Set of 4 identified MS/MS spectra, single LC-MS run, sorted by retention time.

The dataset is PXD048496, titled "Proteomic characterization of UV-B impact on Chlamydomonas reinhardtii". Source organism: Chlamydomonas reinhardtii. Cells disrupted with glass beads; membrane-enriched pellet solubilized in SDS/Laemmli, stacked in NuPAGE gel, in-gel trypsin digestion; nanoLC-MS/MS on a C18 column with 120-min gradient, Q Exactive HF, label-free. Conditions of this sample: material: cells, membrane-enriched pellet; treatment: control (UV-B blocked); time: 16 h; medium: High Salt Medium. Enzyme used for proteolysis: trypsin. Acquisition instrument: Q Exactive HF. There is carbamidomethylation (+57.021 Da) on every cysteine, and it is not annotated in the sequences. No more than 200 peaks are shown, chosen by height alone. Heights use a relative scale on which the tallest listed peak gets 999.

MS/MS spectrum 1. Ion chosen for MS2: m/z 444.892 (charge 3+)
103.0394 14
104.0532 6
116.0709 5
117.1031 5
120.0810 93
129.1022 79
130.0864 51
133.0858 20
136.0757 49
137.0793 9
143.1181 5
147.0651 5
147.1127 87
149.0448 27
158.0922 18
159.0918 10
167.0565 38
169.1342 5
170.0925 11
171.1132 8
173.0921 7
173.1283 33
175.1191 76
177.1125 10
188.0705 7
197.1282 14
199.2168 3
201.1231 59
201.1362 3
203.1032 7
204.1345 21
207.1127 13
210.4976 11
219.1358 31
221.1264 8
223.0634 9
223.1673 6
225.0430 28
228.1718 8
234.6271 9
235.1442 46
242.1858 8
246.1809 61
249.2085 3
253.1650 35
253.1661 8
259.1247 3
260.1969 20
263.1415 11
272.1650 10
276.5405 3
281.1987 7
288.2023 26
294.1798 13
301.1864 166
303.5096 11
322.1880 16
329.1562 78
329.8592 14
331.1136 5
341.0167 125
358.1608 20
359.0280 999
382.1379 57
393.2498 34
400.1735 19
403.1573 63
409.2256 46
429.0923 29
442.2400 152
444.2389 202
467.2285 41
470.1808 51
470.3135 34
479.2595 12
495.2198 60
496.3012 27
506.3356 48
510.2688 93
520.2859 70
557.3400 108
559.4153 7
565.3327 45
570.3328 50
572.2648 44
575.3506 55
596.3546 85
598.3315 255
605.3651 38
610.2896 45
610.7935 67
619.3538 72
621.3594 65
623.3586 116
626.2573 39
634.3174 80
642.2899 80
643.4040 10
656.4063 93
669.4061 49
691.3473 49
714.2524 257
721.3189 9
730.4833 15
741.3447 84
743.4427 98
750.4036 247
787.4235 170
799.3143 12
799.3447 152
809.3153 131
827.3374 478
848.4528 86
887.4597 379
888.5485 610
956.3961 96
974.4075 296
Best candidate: LSNMHEDLFVK
How sure: high, 99%
Interpreted peaks: 104.0532 Imm-M | 120.0810 Imm-F | 129.1022 y1-H2O | 130.0864 y1-NH3 | 147.1127 y1 | 173.1283 a2 | 197.1282 y3 2+ | 201.1231 b2 | 228.1718 y2-H2O | 246.1809 y2 | 358.1608 int EDL | 382.1379 int HED | 393.2498 y3 | 470.1808 int SNMH | 495.2198 int HEDL | 506.3356 y4 | 610.2896 y10 2+ | 610.7935 y10 2+ iso1 | 621.3594 y5 | 750.4036 y6 | 799.3447 a7 | 809.3153 b7-H2O | 827.3374 b7 | 887.4597 y7

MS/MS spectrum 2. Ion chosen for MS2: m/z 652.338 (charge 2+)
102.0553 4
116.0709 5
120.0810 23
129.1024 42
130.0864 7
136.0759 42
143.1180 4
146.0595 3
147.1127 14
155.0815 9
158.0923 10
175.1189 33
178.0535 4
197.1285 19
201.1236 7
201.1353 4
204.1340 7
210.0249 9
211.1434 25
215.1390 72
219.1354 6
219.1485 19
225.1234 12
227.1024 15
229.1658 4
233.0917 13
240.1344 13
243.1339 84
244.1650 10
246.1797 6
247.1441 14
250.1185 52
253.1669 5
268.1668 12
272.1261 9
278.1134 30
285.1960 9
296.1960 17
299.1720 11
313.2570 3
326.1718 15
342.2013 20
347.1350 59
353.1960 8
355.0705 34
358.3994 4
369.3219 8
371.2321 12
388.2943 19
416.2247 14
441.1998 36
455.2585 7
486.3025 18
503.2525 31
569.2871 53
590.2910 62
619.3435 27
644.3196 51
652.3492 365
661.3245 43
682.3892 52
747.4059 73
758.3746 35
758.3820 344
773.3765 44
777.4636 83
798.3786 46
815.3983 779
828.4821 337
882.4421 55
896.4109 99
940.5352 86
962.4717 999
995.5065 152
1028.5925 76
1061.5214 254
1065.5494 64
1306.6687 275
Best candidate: ELVFGPASSSGPR
How sure: high, 99%
Interpreted peaks: 102.0553 a1 | 120.0810 Imm-F | 155.0815 int GP | 158.0923 y1-NH3 | 175.1189 y1 | 215.1390 a2 | 219.1485 int VF-CO | 225.1234 b2-H2O | 243.1339 b2 | 247.1441 int VF | 342.2013 b3 | 416.2247 y4 | 503.2525 y5 | 590.2910 y6 | 661.3245 y7 | 758.3820 y8 | 798.3786 y9-NH3 | 815.3983 y9 | 962.4717 y10

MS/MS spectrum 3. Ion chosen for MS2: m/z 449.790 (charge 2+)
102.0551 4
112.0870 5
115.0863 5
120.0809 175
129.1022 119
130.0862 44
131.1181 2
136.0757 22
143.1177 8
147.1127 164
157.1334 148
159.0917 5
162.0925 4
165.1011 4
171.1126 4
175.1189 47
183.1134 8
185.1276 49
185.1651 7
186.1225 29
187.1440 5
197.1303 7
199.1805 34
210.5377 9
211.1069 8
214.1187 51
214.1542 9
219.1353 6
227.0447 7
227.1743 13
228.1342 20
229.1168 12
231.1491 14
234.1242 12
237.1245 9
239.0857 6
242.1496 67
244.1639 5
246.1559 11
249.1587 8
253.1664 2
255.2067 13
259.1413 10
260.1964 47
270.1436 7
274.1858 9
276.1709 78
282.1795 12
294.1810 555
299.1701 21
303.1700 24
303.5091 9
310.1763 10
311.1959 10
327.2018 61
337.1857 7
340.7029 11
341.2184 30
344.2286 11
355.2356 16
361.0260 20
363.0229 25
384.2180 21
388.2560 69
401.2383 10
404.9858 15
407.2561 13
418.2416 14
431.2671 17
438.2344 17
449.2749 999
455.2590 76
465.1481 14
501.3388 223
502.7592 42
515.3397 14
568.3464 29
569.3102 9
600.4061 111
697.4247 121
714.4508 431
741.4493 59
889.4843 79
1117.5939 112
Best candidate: ALNVLQIK
How sure: high, 99%
Interpreted peaks: 129.1022 y1-H2O | 130.0862 y1-NH3 | 147.1127 y1 | 157.1334 a2 | 185.1276 b2 | 260.1964 y2 | 299.1701 b3 | 327.2018 int LNV | 341.2184 int VLQ | 355.2356 int LQI | 388.2560 y3 | 455.2590 int NVLQ | 501.3388 y4 | 600.4061 y5 | 697.4247 y6-NH3 | 714.4508 y6

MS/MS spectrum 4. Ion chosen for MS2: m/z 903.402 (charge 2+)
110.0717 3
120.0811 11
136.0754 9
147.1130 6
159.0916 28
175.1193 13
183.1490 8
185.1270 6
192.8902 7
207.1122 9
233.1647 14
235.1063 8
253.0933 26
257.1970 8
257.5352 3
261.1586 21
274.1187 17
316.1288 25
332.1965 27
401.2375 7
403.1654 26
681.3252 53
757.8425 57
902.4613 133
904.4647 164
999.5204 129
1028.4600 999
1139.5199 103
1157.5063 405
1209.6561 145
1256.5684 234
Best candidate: FSWEVEPSYCFQAR
How sure: fairly high, 90%
Interpreted peaks: 120.0811 Imm-F | 136.0754 Imm-Y | 159.0916 Imm-W | 175.1193 y1 | 207.1122 a2 | 235.1063 b2 | 274.1187 int SW | 316.1288 int WE | 681.3252 y5 | 1028.4600 y8 | 1157.5063 y9 | 1256.5684 y10